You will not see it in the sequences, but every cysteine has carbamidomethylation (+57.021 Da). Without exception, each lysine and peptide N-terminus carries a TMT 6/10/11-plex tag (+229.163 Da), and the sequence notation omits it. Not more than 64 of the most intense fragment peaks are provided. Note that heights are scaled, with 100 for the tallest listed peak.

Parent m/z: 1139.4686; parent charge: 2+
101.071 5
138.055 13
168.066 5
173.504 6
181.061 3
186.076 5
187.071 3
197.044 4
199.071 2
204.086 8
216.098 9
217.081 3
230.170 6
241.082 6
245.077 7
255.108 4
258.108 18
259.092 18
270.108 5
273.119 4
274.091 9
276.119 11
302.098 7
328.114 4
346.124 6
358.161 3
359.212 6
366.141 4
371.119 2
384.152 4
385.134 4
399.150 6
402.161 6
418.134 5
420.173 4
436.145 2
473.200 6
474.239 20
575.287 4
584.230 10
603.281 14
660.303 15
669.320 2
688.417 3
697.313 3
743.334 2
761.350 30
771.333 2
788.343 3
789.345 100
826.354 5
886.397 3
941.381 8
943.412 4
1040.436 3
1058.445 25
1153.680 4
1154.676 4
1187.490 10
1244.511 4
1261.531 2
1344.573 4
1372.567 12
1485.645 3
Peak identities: y2 +QE (276.12) | y4 +GS (420.17) | b1 +E (359.21) | b2 +D (474.24) | b3 +E (603.28) | b4 +G (660.30) | b5 +E (789.35) | b6 +P (886.40) | b7 +G (943.41) | b8 +D (1058.45) | b9 +E (1187.49) | b10 +G (1244.51) | b11 +Q (1372.57) | b12 +L (1485.65) | y2-H2O (258.11) | y2-NH3 (259.09) | y3-NH3 (346.12) | y4-H2O (402.16) | b5-H2O (771.33) | b8-H2O (1040.44) | a3 (575.29) | a5 (761.35) | a11 (1344.57) | int. EG (187.07) | int. SQ (216.10) | int. DE-CO (217.08) | int. DE (245.08) | int. GSQ-H2O (255.11) | int. PGD (270.11) | int. GSQ (273.12) | int. DEG (302.10) | int. LED (358.16) | int. EPGD (399.15) | int. PGDEGQ (584.23) | Q immonium (101.07) | intact tag (230.17)
Peptide candidates:
- EDEGEPGDEGQLEDEGSQE 0.99
Mods: only the fixed ones
Formula: C87[13C]4H137N22[15N]O45
Precursor error: -0.7 ppm
Intensity explained: 75%
Protein: Transcription elongation factor A protein-like 3 (TCEAL3, Q969E4)
Precursor neutral mass: 2276.923 Da
Order not fixed by the main ion series: E13-E15, G16-S17, Q18-E19

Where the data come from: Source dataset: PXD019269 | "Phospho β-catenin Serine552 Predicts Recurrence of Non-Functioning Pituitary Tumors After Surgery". The sample derives from Homo sapiens. Sample details: material: pituitary tumour tissue; clinical group: non-functioning pituitary tumour; extract: TiO2 phosphopeptide enrichment; tmt channels: non-invasive/non-recurrent (126), invasive (127, 129), recurrent (130); fraction: bRPLC fraction 11. Protease for the digest: trypsin. These are HCD spectra acquired on LTQ Orbitrap.